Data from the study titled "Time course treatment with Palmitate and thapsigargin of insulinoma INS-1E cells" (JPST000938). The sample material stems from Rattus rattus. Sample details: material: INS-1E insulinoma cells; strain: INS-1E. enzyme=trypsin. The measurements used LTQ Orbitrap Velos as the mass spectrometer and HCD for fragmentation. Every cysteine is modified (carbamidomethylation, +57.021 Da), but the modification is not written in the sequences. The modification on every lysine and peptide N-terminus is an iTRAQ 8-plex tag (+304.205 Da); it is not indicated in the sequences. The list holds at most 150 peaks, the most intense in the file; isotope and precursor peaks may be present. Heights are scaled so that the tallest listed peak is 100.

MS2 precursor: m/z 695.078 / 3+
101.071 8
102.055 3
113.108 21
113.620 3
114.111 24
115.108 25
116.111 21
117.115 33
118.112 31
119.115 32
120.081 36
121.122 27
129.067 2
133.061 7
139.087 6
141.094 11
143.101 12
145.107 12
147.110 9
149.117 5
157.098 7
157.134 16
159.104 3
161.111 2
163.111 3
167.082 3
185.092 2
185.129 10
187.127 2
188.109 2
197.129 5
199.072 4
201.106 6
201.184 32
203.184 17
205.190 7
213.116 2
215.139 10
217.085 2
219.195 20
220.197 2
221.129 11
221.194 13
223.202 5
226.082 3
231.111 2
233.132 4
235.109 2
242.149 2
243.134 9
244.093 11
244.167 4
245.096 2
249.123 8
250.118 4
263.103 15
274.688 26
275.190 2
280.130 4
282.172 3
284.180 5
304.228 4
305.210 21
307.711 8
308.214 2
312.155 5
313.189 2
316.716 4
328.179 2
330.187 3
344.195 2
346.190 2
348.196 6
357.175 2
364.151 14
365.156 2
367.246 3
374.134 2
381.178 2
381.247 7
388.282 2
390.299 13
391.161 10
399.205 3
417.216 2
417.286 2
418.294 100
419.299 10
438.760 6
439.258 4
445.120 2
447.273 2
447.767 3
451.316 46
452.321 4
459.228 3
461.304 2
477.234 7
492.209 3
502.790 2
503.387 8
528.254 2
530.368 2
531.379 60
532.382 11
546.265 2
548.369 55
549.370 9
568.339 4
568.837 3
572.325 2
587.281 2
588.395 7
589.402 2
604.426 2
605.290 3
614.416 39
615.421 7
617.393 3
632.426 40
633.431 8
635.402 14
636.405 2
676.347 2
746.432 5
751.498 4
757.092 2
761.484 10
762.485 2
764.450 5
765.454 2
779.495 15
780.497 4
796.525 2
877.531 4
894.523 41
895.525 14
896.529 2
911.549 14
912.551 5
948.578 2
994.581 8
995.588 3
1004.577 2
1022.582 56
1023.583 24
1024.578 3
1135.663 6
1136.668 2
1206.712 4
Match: ILTFDQLALESPK (near certain)
Elemental formula: C82[13C]14H159N21[15N]2O27 | Bonds covered: 12 of 12 | Residues whose order the peaks leave open: none
Peak annotations:
101.071  immonium Q
102.055  immonium E
113.108  reporter
114.111  reporter
115.108  reporter
116.111  reporter
117.115  reporter
118.112  reporter
119.115  reporter
121.122  reporter
157.098  internal SP-28
157.134  internal LA-28
167.082  internal SP-18
185.092  internal SP
185.129  internal LA
197.129  internal LT-18
199.072  internal ES-18
215.139  internal LT
217.085  internal ES
221.129  internal TF-28
231.111  internal TF-18
235.109  internal FD-28
242.149  internal QL
243.134  internal LE
244.093  internal DQ
245.096  internal DQ 13C
249.123  internal TF
263.103  internal FD
274.688  y2^2+
275.190  y2^2+ 13C
305.210  tag ion
313.189  internal QLA
357.175  internal DQL
364.151  internal TFD
365.156  internal TFD 13C
390.299  a1
391.161  internal FDQ
418.294  b1
419.299  b1 13C
451.316  y1
452.321  y1 13C
477.234  internal LTFD
492.209  internal TFDQ
503.387  a2
531.379  b2
532.382  b2 13C
548.369  y2
549.370  y2 13C
604.426  a3
614.416  b3-18
615.421  b3-18 13C
617.393  y3-18
632.426  b3
633.431  b3 13C
635.402  y3
636.405  y3 13C
746.432  y4-18
751.498  a4
761.484  b4-18
762.485  b4-18 13C
764.450  y4
765.454  y4 13C
779.495  b4
780.497  b4 13C
877.531  y5
894.523  b5
895.525  b5 13C
896.529  b5 13C2
994.581  a6
995.588  a6 13C
1004.577  b6-18
1022.582  b6
1023.583  b6 13C
1024.578  b6 13C2
1135.663  b7
1136.668  b7 13C
1206.712  b8